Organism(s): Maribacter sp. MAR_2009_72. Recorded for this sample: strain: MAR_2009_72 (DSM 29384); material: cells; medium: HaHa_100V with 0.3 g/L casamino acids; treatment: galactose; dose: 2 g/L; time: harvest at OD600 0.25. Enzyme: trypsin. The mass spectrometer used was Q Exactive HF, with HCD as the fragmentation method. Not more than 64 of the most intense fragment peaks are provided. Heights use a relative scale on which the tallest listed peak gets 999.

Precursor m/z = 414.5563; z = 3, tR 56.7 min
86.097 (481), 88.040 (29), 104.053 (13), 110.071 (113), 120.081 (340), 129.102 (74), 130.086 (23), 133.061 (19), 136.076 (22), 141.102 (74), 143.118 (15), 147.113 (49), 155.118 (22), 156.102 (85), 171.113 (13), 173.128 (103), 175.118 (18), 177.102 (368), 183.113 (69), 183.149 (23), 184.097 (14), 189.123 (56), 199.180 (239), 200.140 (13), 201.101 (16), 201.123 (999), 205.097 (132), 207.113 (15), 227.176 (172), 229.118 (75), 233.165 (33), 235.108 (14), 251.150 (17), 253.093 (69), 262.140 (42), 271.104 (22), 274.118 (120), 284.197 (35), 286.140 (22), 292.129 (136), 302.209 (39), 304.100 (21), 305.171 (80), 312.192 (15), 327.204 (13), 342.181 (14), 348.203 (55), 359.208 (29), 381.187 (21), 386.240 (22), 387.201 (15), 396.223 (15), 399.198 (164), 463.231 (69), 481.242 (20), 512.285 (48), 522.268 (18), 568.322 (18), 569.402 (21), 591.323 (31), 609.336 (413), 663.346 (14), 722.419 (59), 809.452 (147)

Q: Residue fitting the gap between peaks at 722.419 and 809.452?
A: The two peaks differ by 87.033; this matches serine (S), residue mass 87.032.

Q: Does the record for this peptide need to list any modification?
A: No, none to report.

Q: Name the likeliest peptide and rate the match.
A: DIGFSLPLHDK
Estimated confidence: 0.99
Could also be: none close

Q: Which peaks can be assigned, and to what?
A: 86.10 -> L/I immonium, 88.04 -> a1, 110.07 -> H immonium, 120.08 -> F immonium, 129.10 -> y1-H2O, 130.09 -> y1-NH3, 143.12 -> internal IG-CO, 147.11 -> y1, 171.11 -> internal IG, 177.10 -> internal GF-CO, 201.12 -> a2, 205.10 -> internal GF, 207.11 -> internal FS-CO, 229.12 -> b2, 235.11 -> internal FS, 251.15 -> internal LH, 253.09 -> internal HD, 262.14 -> y2, 274.12 -> internal GFS-H2O, 286.14 -> b3, 292.13 -> internal GFS, 305.17 -> y5^2, 348.20 -> internal PLH, 381.19 -> y3-H2O, 396.22 -> y7-H2O^2, 399.20 -> y3, 463.23 -> internal PLHD, 512.29 -> y4, 591.32 -> y5-H2O, 609.34 -> y5, 722.42 -> y6, 809.45 -> y7